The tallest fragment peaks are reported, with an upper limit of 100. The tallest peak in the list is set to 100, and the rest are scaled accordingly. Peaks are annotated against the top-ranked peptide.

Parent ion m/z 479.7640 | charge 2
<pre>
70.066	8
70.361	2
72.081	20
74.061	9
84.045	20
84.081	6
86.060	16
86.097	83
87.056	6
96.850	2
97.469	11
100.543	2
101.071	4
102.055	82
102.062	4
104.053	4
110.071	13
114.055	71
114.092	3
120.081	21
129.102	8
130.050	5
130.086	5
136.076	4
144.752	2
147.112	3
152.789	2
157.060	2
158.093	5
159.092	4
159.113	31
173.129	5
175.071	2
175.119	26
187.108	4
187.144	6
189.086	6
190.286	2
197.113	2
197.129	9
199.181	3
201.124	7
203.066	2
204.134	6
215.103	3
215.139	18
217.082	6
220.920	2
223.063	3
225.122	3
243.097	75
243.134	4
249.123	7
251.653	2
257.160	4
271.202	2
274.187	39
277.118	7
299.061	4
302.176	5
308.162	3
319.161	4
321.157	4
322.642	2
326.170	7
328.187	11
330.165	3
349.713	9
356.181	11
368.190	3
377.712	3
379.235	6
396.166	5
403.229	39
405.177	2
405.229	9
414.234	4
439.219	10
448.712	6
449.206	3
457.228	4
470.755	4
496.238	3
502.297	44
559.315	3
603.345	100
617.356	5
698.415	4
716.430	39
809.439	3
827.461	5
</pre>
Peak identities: 147.112 = y1, 403.229 = y3, 502.297 = y4, 251.653 = y4^2+, 603.345 = y5, 302.176 = y5^2+, 716.430 = y6, 243.097 = b2, 356.181 = b3, 457.228 = b4, 129.102 = y1-H2O, 130.086 = y1-NH3, 257.160 = y2-H2O, 698.415 = y6-H2O, 349.713 = y6-H2O^2+, 439.219 = b4-H2O, 215.103 = a2, 328.187 = a3, 470.755 = parent-H2O^2+, 173.129 = int(TV-CO), 187.144 = int(IT-CO), 197.129 = int(IT-H2O), 201.124 = int(TV), 215.139 = int(IT), 72.081 = imm. V, 74.061 = imm. T, 84.045 = imm. E-H2O, 84.081 = imm. K-NH3, 86.097 = imm. L/I, 101.071 = imm. Q, 102.055 = imm. E
Candidates, best first:
1. (ac)-EAITVQQK (very high)
Elemental formula: C41H71N11O15
Mass error: +0.4 ppm
Matched intensity: 60%
Cleavages seen: 5 of 7
Precursor neutral mass: 957.513 Da

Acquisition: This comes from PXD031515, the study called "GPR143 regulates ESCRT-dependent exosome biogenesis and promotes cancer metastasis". Species: Homo sapiens. Acquired on Q Exactive.